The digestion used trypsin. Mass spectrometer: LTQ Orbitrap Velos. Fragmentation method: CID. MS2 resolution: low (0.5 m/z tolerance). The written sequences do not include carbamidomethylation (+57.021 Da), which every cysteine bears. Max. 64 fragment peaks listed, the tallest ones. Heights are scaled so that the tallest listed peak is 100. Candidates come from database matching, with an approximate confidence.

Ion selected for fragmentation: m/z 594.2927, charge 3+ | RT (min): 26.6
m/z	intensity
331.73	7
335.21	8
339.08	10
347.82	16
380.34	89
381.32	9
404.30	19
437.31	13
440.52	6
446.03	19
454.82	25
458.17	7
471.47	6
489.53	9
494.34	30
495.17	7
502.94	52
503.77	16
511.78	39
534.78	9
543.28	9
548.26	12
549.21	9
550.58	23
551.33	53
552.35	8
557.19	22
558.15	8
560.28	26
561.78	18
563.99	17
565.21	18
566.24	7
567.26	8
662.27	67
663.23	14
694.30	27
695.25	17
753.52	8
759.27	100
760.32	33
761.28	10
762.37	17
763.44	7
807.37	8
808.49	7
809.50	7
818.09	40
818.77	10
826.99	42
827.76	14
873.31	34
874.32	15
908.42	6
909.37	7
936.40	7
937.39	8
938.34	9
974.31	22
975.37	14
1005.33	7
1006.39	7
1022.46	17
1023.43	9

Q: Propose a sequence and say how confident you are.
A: KEAEVHLTNPPTECR, 99%

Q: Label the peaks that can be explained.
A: {"331.73": "y5(2+)", "335.21": "y2", "347.82": "b6(2+)", "380.34": "y6(2+)", "404.30": "b7(2+)", "437.31": "y7(2+)", "454.82": "b8(2+)", "458.17": "b4", "511.78": "b9(2+)", "551.33": "b10-18(2+)", "557.19": "b5", "558.15": "b5 iso1", "560.28": "b10(2+)", "565.21": "y4", "566.24": "y4 iso1", "662.27": "y5", "663.23": "y5 iso1", "694.30": "b6", "759.27": "y6", "760.32": "y6 iso1", "762.37": "y13(2+)", "807.37": "b7", "826.99": "y14(2+)", "873.31": "y7", "874.32": "y7 iso1", "908.42": "b8", "974.31": "y8", "975.37": "y8 iso1", "1022.46": "b9", "1023.43": "b9 iso1"}

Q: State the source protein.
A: MIP26751p (E0R971), residues 25 to 39; number of other genes with the same peptide: 1.

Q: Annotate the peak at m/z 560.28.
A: The peak at m/z 560.28 is b10(2+): the first 10 residues (KEAEVHLTNP), charge 2+.

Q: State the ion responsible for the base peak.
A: Ion: y6. m/z: 759.27. Corresponds to the last 6 residues (PPTECR), charge 1+.